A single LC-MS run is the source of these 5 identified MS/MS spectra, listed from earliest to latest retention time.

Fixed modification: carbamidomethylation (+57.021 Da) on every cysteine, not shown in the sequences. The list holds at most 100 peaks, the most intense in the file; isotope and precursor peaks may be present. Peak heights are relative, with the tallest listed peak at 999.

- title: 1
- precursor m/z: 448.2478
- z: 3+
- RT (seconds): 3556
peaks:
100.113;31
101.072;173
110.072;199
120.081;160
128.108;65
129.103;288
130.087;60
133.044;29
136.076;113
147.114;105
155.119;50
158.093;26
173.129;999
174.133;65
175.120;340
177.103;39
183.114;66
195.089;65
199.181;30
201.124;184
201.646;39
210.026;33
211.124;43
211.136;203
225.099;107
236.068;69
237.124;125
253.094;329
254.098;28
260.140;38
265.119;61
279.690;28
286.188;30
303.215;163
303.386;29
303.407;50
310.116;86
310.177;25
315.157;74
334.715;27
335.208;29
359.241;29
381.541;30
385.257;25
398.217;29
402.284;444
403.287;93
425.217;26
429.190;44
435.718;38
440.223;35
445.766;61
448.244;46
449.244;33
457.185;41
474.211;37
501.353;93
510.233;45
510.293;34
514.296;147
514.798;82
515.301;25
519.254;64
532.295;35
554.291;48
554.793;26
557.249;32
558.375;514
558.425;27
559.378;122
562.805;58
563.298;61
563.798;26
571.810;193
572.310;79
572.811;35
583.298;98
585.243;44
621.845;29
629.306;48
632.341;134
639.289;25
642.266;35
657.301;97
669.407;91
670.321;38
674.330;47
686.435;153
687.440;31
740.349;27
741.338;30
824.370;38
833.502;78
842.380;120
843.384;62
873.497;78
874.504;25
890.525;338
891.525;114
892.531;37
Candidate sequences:
1. TVDHGFQGVVKR: 0.99
Monoisotopic mass: 1341.7153 Da; Mass error: +4.6 ppm; Explained intensity: 72%; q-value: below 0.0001; Protein's organism: Drosophila melanogaster; Stretches of unproven order: T1-V2
Explained peaks: 101.072 -> imm(Q), 110.072 -> imm(H), 120.081 -> imm(F), 158.093 -> y1-NH3, 173.129 -> a2, 174.133 -> a2+i, 175.120 -> y1, 183.114 -> b2-H2O, 195.089 -> int. HG, 201.124 -> b2, 201.646 -> y3(2+), 225.099 -> int. DH-CO, 253.094 -> int. DH, 254.098 -> int. DH+i, 279.690 -> y5(2+), 286.188 -> y2-NH3, 303.215 -> y2, 310.116 -> int. DHG, 335.208 -> y6-NH3(2+), 381.541 -> y10(3+), 385.257 -> y3-NH3, 402.284 -> y3, 403.287 -> y3+i, 445.766 -> y8(2+), 448.244 -> prec(3+), 457.185 -> int. DHGF, 501.353 -> y4, 510.233 -> b5, 514.296 -> y9(2+), 514.798 -> y9(2+)+i, 515.301 -> y9(2+)+2i, 558.375 -> y5, 559.378 -> y5+i, 562.805 -> y10-H2O(2+), 563.298 -> y10-NH3(2+), 563.798 -> y10-NH3(2+)+i, 571.810 -> y10(2+), 572.310 -> y10(2+)+i, 572.811 -> y10(2+)+2i, 629.306 -> a6, 639.289 -> b6-H2O, 657.301 -> b6, 669.407 -> y6-NH3, 686.435 -> y6, 687.440 -> y6+i, 824.370 -> b8-H2O, 833.502 -> y7, 842.380 -> b8, 843.384 -> b8+i, 873.497 -> y8-NH3, 874.504 -> y8-NH3+i, 890.525 -> y8, 891.525 -> y8+i, 892.531 -> y8+2i

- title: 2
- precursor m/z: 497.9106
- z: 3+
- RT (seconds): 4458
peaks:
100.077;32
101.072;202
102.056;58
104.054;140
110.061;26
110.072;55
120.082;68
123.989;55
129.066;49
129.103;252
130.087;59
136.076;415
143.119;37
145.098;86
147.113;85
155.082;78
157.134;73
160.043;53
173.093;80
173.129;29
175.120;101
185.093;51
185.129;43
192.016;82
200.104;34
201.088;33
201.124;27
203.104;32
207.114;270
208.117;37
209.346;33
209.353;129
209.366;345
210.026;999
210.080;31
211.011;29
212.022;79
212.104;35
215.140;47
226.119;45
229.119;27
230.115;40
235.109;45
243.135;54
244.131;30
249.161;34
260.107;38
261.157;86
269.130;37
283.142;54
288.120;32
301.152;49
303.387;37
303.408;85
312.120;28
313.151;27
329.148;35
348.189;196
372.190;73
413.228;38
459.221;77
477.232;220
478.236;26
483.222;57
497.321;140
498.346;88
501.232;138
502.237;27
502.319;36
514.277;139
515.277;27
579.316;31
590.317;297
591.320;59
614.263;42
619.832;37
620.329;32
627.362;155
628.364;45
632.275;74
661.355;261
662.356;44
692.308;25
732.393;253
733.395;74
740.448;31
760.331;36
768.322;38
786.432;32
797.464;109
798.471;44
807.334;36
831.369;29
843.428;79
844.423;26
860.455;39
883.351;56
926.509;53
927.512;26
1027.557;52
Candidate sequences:
1. ATQAEMQAALESNK: 0.99
Monoisotopic mass: 1490.7035 Da; Mass error: +4.3 ppm; Explained intensity: 40%; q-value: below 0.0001; Stretches of unproven order: A1-T2
Explained peaks: 101.072 -> imm(Q), 102.056 -> imm(E), 104.054 -> imm(M), 129.103 -> y1-H2O, 130.087 -> y1-NH3, 145.098 -> a2, 147.113 -> y1, 155.082 -> b2-H2O, 173.093 -> b2, 230.115 -> y4-H2O(2+), 244.131 -> y2-NH3, 261.157 -> y2, 283.142 -> b3-H2O, 301.152 -> b3, 329.148 -> int. QAE, 348.189 -> y3, 372.190 -> b4, 459.221 -> y4-H2O, 477.232 -> y4, 478.236 -> y4+i, 483.222 -> b5-H2O, 501.232 -> b5, 502.237 -> b5+i, 590.317 -> y5, 591.320 -> y5+i, 614.263 -> b6-H2O, 632.275 -> b6, 661.355 -> y6, 662.356 -> y6+i, 732.393 -> y7, 733.395 -> y7+i, 760.331 -> b7, 831.369 -> b8, 843.428 -> y8-NH3, 860.455 -> y8

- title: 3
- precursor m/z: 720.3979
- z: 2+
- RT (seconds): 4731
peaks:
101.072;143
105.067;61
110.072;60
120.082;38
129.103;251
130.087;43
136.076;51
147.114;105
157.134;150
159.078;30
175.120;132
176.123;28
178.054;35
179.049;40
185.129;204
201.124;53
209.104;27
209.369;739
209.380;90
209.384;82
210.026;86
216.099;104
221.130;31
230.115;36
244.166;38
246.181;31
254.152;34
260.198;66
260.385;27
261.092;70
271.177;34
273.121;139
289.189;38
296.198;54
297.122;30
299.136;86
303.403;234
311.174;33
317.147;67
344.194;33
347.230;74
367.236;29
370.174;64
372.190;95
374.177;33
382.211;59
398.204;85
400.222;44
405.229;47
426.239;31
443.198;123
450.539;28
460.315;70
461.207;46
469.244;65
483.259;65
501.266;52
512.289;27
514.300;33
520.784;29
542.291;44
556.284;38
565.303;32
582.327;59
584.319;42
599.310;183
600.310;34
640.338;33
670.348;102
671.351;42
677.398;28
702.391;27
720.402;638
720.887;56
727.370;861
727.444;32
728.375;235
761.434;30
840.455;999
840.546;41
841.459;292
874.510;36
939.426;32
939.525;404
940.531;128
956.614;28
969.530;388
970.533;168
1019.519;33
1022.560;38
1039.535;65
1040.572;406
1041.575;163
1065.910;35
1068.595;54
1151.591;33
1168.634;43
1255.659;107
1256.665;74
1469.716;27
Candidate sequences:
1. LASQTVLGAGHMVR: 0.99
Monoisotopic mass: 1438.7715 Da; Mass error: +6.8 ppm; Explained intensity: 52%; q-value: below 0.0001; Protein's organism: Drosophila melanogaster; Stretches of unproven order: L1-A2, M12-V13
Explained peaks: 101.072 -> imm(Q), 110.072 -> imm(H), 157.134 -> a2, 159.078 -> int. AS, 175.120 -> y1, 176.123 -> y1+i, 185.129 -> b2, 201.124 -> int. TV, 216.099 -> int. SQ, 230.115 -> int. QT, 244.166 -> a3, 254.152 -> b3-H2O, 299.136 -> int. SQT-H2O, 317.147 -> int. SQT, 382.211 -> b4-H2O, 400.222 -> b4, 405.229 -> y3, 483.259 -> b5-H2O, 501.266 -> b5, 542.291 -> y4, 582.327 -> b6-H2O, 599.310 -> y5, 600.310 -> y5+i, 670.348 -> y6, 671.351 -> y6+i, 727.370 -> y7, 728.375 -> y7+i, 840.455 -> y8, 841.459 -> y8+i, 939.525 -> y9, 940.531 -> y9+i, 1022.560 -> y10-H2O, 1040.572 -> y10, 1041.575 -> y10+i, 1168.634 -> y11, 1255.659 -> y12, 1256.665 -> y12+i

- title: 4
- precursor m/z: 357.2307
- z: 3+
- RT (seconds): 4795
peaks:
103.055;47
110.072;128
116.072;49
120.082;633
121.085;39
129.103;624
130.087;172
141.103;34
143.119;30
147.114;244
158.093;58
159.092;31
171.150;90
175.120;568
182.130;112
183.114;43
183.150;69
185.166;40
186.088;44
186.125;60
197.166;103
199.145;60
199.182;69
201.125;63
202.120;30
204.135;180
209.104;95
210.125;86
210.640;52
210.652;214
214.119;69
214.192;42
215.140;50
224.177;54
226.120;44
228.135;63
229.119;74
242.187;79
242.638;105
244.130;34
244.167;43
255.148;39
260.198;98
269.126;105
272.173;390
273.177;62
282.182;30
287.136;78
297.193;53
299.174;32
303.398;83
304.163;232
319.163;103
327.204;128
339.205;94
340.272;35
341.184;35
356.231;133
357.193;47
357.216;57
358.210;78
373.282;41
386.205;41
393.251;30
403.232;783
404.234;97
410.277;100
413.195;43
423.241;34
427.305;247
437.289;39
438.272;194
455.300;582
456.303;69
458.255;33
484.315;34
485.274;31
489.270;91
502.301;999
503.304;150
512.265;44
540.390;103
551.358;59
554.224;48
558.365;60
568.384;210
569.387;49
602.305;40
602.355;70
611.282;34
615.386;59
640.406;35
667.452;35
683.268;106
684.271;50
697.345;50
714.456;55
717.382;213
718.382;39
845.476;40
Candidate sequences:
1. KLNVLVVER: 0.99
Monoisotopic mass: 1068.6655 Da; Mass error: +4.4 ppm; Explained intensity: 44%; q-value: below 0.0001; Stretches of unproven order: K1-L2
Explained peaks: 158.093 -> y1-NH3, 175.120 -> y1, 202.120 -> y3(2+), 214.192 -> a2, 224.177 -> b2-H2O, 242.187 -> b2, 287.136 -> y2-NH3, 304.163 -> y2, 327.204 -> int. LNV, 339.205 -> b3-NH3, 386.205 -> y3-NH3, 403.232 -> y3, 404.234 -> y3+i, 427.305 -> a4, 437.289 -> b4-H2O, 438.272 -> b4-NH3, 455.300 -> b4, 456.303 -> b4+i, 485.274 -> y4-NH3, 502.301 -> y4, 503.304 -> y4+i, 540.390 -> a5, 551.358 -> b5-NH3, 568.384 -> b5, 569.387 -> b5+i, 615.386 -> y5, 667.452 -> b6, 714.456 -> y6
Likely co-fragmented peptide: ILKDLGLDGK/3 at m/z 357.89, with 147.114 -> y1, 204.135 -> y2, 319.163 -> y3, 489.270 -> y5, 602.355 -> y6, 640.406 -> b6, 717.382 -> y7, 845.476 -> y8

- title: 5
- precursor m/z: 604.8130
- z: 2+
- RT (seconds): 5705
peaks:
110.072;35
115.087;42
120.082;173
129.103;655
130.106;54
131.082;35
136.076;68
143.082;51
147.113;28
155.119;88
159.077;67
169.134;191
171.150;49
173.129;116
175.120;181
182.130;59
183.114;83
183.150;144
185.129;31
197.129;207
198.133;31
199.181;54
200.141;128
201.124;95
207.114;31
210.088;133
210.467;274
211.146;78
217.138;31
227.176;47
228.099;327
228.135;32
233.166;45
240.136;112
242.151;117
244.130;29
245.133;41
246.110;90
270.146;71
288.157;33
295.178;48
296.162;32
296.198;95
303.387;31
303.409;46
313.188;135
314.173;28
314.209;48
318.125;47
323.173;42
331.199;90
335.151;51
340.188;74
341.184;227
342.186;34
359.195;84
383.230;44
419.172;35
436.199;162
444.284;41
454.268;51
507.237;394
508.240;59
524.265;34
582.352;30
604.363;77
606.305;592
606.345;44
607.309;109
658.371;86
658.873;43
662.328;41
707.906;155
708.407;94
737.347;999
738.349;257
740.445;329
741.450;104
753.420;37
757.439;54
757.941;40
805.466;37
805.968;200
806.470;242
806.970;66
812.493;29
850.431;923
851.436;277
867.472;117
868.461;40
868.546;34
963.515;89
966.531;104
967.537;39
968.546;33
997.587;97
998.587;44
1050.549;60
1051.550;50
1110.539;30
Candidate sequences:
1. ASSILMVATCR: 0.99
Monoisotopic mass: 1207.6053 Da; Mass error: +5.1 ppm; Explained intensity: 41%; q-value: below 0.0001; Stretches of unproven order: A1-S2, M6-V7
Explained peaks: 131.082 -> a2, 159.077 -> b2, 175.120 -> y1, 228.099 -> b3-H2O, 246.110 -> b3, 270.146 -> int. SSI-H2O, 288.157 -> int. SSI, 296.198 -> int. SIL-H2O, 314.209 -> int. SIL, 318.125 -> y2-NH3, 331.199 -> a4, 335.151 -> y2, 341.184 -> b4-H2O, 342.186 -> b4-H2O+i, 359.195 -> b4, 419.172 -> y3-NH3, 436.199 -> y3, 454.268 -> b5-H2O, 507.237 -> y4, 508.240 -> y4+i, 737.347 -> y6, 738.349 -> y6+i, 850.431 -> y7, 851.436 -> y7+i, 963.515 -> y8, 1050.549 -> y9, 1051.550 -> y9+i
Likely co-fragmented peptide: AAVVNFTSSLAK/2 at m/z 604.34, with 143.082 -> b2, 147.113 -> y1, 242.151 -> b3, 606.345 -> y6, 753.420 -> y7, 966.531 -> y9

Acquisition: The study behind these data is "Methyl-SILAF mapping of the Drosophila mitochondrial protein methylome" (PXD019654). Organism: Drosophila melanogaster. The proteins were cleaved with trypsin. Note that fragmentation was by HCD.